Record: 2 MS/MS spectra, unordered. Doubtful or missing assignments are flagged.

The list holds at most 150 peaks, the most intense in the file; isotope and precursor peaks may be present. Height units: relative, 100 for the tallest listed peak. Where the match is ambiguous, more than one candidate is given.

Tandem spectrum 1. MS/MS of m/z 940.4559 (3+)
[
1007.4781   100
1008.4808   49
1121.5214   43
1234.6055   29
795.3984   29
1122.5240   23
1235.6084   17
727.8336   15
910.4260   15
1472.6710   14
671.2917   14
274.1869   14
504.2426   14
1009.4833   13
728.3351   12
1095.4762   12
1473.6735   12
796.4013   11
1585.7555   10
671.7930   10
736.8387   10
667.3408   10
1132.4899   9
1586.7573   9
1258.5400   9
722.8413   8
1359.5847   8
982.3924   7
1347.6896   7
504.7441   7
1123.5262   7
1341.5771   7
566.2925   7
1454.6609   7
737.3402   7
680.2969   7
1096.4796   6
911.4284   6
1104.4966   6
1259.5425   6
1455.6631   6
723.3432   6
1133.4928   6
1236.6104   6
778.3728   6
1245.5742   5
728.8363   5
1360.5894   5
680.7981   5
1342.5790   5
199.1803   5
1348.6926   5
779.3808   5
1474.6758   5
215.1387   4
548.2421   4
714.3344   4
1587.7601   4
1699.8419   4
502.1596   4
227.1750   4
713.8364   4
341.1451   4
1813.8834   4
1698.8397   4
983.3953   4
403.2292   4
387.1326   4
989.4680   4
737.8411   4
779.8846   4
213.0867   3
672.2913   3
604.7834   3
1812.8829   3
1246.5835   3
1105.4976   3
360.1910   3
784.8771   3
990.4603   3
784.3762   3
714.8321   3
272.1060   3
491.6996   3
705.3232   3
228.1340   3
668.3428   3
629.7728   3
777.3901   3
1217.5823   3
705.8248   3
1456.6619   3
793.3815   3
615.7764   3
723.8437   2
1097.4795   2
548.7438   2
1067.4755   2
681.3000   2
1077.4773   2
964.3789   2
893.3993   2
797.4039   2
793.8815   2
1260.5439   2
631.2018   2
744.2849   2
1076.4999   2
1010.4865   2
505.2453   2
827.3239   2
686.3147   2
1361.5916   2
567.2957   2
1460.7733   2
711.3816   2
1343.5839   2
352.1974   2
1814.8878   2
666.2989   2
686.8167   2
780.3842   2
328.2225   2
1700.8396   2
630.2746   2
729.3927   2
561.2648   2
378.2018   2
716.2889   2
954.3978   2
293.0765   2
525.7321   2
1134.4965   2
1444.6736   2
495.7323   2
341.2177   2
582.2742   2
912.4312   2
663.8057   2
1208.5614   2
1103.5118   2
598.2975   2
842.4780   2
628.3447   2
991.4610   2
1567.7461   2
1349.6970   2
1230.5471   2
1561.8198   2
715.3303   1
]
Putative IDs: {"C[Pyro-carbamidomethyl]KDDELTHLYTLILNPDQTYEVR": "favoured"}
Fragment ions: 199.18 = internal LI-CO; 213.09 = internal PD; 215.14 = internal LT; 227.18 = internal LI; 228.13 = internal LN; 272.11 = b2; 274.19 = y2; 328.22 = internal TLI; 341.15 = internal PDQ; 341.22 = internal ILN; 352.20 = internal LTH; 360.19 = internal LYT-H2O; 378.20 = internal LYT; 387.13 = b3; 403.23 = y3; 491.70 = b8^2; 495.73 = y8-NH3^2; 502.16 = b4; 504.24 = y8^2; 504.74 = y8^2 13C; 505.25 = y8^2 13C2; 548.24 = b9^2; 548.74 = b9^2 13C; 561.26 = y9^2; 566.29 = y4; 567.30 = y4 13C; 629.77 = b10^2; 630.27 = b10^2 13C; 631.20 = b5; 667.34 = y5; 668.34 = y5 13C; 671.29 = b11-H2O^2; 671.79 = b11-H2O^2 13C; 672.29 = b11-H2O^2 13C2; 680.30 = b11^2; 680.80 = b11^2 13C; 681.30 = b11^2 13C2; 716.29 = a6; 727.83 = b12-H2O^2; 728.34 = b12-H2O^2 13C; 728.84 = b12-H2O^2 13C2; 736.84 = b12^2; 737.34 = b12^2 13C; 737.84 = b12^2 13C2; 744.28 = b6; 777.39 = y6-H2O; 778.37 = y6-NH3; 779.38 = y6-NH3 13C; 780.38 = y6-NH3 13C2; 784.38 = b13-H2O^2; 784.88 = b13-H2O^2 13C; 793.38 = b13^2; 793.88 = b13^2 13C; 795.40 = y6; 796.40 = y6 13C; 797.40 = y6 13C2; 827.32 = b7-H2O; 893.40 = y7-NH3; 910.43 = y7; 911.43 = y7 13C; 912.43 = y7 13C2; 954.40 = a8; 964.38 = b8-H2O; 982.39 = b8; 983.40 = b8 13C; 989.47 = y8-H2O; 1007.48 = y8; 1008.48 = y8 13C; 1009.48 = y8 13C2; 1010.49 = y8 13C3; 1067.48 = a9; 1095.48 = b9; 1096.48 = b9 13C; 1097.48 = b9 13C2; 1103.51 = y9-H2O; 1104.50 = y9-NH3; 1105.50 = y9-NH3 13C; 1121.52 = y9; 1122.52 = y9 13C; 1123.53 = y9 13C2; 1217.58 = y10-NH3; 1230.55 = a10; 1234.61 = y10; 1235.61 = y10 13C; 1236.61 = y10 13C2; 1258.54 = b10; 1259.54 = b10 13C; 1260.54 = b10 13C2; 1341.58 = b11-H2O; 1342.58 = b11-H2O 13C; 1343.58 = b11-H2O 13C2; 1347.69 = y11; 1348.69 = y11 13C; 1349.70 = y11 13C2; 1359.58 = b11; 1360.59 = b11 13C; 1361.59 = b11 13C2; 1444.67 = a12; 1454.66 = b12-H2O; 1455.66 = b12-H2O 13C; 1456.66 = b12-H2O 13C2; 1460.77 = y12; 1472.67 = b12; 1473.67 = b12 13C; 1474.68 = b12 13C2; 1561.82 = y13; 1567.75 = b13-H2O; 1585.76 = b13; 1586.76 = b13 13C; 1587.76 = b13 13C2; 1698.84 = b14; 1699.84 = b14 13C; 1700.84 = b14 13C2; 1812.88 = b15; 1813.88 = b15 13C; 1814.89 = b15 13C2

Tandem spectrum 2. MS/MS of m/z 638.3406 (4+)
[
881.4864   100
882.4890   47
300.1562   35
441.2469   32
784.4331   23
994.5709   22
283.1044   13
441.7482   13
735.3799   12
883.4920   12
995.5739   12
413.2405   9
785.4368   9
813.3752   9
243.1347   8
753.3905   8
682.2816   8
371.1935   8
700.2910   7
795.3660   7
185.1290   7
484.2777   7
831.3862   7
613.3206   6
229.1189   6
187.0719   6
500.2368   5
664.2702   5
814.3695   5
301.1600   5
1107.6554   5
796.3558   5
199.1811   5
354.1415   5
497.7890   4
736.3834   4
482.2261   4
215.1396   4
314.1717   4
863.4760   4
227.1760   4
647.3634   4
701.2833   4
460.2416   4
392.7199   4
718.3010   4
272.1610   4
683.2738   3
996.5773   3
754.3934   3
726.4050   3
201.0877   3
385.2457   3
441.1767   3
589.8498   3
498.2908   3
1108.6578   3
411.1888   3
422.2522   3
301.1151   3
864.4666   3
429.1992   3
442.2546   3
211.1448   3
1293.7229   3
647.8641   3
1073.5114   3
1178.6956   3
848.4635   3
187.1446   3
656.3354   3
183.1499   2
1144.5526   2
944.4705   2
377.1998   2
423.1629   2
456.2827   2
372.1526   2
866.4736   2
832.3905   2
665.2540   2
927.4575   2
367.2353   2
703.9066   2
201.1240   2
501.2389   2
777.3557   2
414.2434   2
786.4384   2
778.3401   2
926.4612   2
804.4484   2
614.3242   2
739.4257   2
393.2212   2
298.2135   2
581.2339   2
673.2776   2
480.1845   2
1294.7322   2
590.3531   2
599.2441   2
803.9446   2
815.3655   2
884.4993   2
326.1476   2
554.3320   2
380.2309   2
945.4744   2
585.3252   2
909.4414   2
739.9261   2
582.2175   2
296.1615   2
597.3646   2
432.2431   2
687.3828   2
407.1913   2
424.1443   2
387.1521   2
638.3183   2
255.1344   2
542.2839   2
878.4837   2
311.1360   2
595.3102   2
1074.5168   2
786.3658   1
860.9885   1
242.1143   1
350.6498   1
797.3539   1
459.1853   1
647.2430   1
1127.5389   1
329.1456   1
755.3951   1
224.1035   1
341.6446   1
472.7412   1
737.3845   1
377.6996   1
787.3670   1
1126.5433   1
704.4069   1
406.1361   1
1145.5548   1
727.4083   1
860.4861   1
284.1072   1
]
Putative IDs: {"EGNASGTTLLEALDAILPPARPTDK": "secure"}
Calculated monoisotopic mass: 2549.3337 Da; Error: -0.2 ppm; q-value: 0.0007
Fragment ions: 183.15 = internal LP-CO; 185.13 = internal AL; 187.07 = b2; 187.14 = internal TL-CO; 199.18 = internal LL-CO; 201.09 = internal EA; 201.12 = internal LD-CO; 211.14 = internal LP; 215.14 = internal TL; 227.18 = internal LL; 229.12 = internal LD; 243.13 = internal LE; 283.10 = b3-H2O; 284.11 = b3-H2O 13C; 296.16 = internal LEA-H2O; 298.21 = internal AIL; 300.16 = internal ALD; 301.12 = b3; 301.16 = internal ALD 13C; 314.17 = internal LEA; 354.14 = b4-H2O; 371.19 = internal ALDA; 372.15 = b4; 392.72 = y7^2; 393.22 = y7^2 13C; 413.24 = internal LDAI; 414.24 = internal LDAI 13C; 422.25 = internal PPAR; 429.20 = internal EALD; 432.24 = y8-H2O^2; 441.18 = b5-H2O; 441.25 = y8^2; 441.75 = y8^2 13C; 459.19 = b5; 460.24 = y4; 497.79 = y9^2; 498.29 = y9^2 13C; 554.33 = y10^2; 589.85 = y11^2; 590.35 = y11^2 13C; 599.24 = b7-H2O; 647.36 = y12^2; 647.86 = y12^2 13C; 687.38 = y6; 700.29 = b8-H2O; 703.91 = y13^2; 704.41 = y13^2 13C; 718.30 = b8; 739.43 = y14^2; 739.93 = y14^2 13C; 784.43 = y7; 785.44 = y7 13C; 786.44 = y7 13C2; 803.94 = y15^2; 804.45 = y15^2 13C; 813.38 = b9-H2O; 831.39 = b9; 832.39 = b9 13C; 860.49 = y16^2; 860.99 = y16^2 13C; 863.48 = y8-H2O; 864.47 = y8-NH3; 881.49 = y8; 882.49 = y8 13C; 883.49 = y8 13C2; 884.50 = y8 13C3; 926.46 = b10-H2O; 927.46 = b10-H2O 13C; 944.47 = b10; 945.47 = b10 13C; 994.57 = y9; 995.57 = y9 13C; 996.58 = y9 13C2; 1073.51 = b11; 1074.52 = b11 13C; 1107.66 = y10; 1108.66 = y10 13C; 1126.54 = b12-H2O; 1127.54 = b12-H2O 13C; 1144.55 = b12; 1145.55 = b12 13C; 1178.70 = y11; 1293.72 = y12; 1294.73 = y12 13C

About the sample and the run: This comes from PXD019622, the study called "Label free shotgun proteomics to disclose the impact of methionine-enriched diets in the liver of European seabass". The origin of the sample is Dicentrarchus labrax. European seabass juveniles were fed plant-based diets with four dietary methionine levels (0.77%, 1%, 1.36% and 1.66% w/w; 1% is the reference diet) for 85 days in triplicate tanks. Liver proteomes of three fish per tank (nine per diet) were compared by label-free shotgun proteomics to assess the hepatic response to methionine supplementation. Proteolysis was carried out with trypsin. Recorded on Q Exactive.